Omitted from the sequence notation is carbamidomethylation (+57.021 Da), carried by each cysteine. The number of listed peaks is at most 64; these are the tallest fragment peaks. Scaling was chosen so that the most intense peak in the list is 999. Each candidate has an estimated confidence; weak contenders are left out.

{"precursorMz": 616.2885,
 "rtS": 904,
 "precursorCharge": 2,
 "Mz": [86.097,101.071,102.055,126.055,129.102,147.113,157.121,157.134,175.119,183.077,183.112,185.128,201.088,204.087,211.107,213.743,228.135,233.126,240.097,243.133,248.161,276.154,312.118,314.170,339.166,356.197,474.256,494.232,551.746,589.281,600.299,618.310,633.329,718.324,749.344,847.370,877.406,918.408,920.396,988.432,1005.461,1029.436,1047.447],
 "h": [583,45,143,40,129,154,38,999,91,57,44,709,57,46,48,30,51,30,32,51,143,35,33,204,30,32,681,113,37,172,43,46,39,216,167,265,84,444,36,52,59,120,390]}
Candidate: ALEAEEDPETK
Match probability: 99%
Other contenders: n/a
PTMs: none
Formula: C51H82N12O23
Calculated monoisotopic mass: 1230.5616 Da
Precursor mass error: +0.7 ppm
Matched intensity: 81%
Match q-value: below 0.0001
Taxon: Nezara viridula
Measured neutral mass: 1230.562 Da
Fragment ions: 157.13 a2, 185.13 b2, 474.26 y4, 86.10 imm. L/I, 918.41 y8, 1047.45 y9, 847.37 y7, 718.32 y6, 314.17 b3, 589.28 y5, 147.11 y1, 248.16 y2, 102.06 imm. E, 129.10 y1-H2O, 1029.44 y9-H2O, 183.08 internal EA-H2O, 201.09 internal EA, 243.13 internal LE

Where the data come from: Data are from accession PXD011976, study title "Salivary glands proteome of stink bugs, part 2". Sampled organism(s): Nezara viridula. Conditions of this sample: material: salivary glands; sex and stage: mature female; extract: soluble protein extract, trypsin digest. The digestion used trypsin. The mass spectrometer was Q Exactive Plus.